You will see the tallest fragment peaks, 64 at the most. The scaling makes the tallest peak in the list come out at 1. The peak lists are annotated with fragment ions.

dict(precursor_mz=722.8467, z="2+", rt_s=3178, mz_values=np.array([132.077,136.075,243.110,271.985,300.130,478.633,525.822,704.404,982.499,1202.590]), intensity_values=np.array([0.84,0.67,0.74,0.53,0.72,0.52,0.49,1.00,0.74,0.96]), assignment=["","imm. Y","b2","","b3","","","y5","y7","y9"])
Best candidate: NQGYYDYVK[+42.0106]PR
Posterior probability: 90%
Theoretical neutral mass: 1443.6783 Da
Precursor error: +0.4 ppm
Intensity explained: 67%
Cleavages seen: 4 of 10
Measured neutral mass: 1443.679 Da

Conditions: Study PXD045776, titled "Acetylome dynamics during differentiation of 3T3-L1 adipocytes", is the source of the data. Origin (species): Mus musculus. The digestion used trypsin. Mass spectrometer: Q Exactive HF.